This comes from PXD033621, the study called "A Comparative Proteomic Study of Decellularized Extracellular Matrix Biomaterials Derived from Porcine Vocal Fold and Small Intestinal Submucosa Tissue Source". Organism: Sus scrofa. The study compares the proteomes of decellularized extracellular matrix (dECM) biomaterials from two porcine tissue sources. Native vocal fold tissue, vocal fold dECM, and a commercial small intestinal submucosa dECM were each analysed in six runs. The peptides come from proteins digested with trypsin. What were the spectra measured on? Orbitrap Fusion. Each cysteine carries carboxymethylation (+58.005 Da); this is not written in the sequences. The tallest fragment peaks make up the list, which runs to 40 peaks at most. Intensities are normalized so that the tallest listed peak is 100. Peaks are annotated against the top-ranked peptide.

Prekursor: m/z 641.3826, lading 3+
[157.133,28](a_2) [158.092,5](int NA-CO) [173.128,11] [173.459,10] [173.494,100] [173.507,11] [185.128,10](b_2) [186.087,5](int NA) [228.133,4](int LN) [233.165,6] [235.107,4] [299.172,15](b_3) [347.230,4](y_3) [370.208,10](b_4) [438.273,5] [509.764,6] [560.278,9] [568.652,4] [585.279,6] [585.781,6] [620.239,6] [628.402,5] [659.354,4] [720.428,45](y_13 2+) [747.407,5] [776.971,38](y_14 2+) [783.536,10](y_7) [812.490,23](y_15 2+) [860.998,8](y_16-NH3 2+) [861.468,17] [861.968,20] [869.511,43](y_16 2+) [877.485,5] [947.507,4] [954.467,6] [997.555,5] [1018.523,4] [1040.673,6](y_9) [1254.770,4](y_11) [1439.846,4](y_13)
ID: ALNALGQDVEKPLILTVK (90%)
Modifications: none | Formula: C87H152N22O26 | Cleavages seen: 8 of 17 | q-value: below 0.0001 | Observed mass: 1921.126 Da | Residues whose order the peaks leave open: A1-L2, G6-Q7, D8-V9, E10-K11, P12-L15, T16-K18